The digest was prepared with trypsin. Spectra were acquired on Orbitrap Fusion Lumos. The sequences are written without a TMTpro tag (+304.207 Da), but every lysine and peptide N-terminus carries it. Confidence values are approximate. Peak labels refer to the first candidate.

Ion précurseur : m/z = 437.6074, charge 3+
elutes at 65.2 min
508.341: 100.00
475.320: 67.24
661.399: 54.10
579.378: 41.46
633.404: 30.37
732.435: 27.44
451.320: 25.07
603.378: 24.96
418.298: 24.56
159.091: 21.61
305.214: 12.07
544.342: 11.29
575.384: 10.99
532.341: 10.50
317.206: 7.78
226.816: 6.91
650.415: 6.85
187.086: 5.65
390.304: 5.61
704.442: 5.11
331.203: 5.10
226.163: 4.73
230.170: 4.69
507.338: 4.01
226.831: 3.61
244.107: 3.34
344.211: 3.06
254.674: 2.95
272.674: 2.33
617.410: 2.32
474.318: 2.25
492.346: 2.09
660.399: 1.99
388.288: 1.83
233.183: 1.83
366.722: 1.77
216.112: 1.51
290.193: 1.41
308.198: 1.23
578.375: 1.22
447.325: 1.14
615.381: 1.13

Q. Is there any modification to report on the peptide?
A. No, there is none to report.

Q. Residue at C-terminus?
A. Residue: lysine (K).

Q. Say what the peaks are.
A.
* 451.320 = y1 +K
* 226.163 = y1++
* 508.341 = y2 +G
* 254.674 = y2++
* 579.378 = y3 +A
* 290.193 = y3++
* 650.415 = y4 +A
* 418.298 = b1 +L
* 475.320 = b2 +G
* 661.399 = b3 +W
* 732.435 = b4 +A
* 390.304 = a1
* 447.325 = a2
* 633.404 = a3
* 704.442 = a4
* 216.112 = internal GW-CO
* 244.107 = internal GW
* 159.091 = imm. W
* 305.214 = cleaved tag

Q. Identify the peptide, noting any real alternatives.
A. LGWAAGK [99%]

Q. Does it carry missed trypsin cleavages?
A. No missed sites.

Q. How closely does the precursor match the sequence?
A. 0.0 ppm, based on a calculated m/z of 437.6074.

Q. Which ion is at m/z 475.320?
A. The ion at m/z 475.320 is b2, corresponding to the first 2 residues (LG), charge 1+.

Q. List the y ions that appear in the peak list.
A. y1, y2, y3 and y4.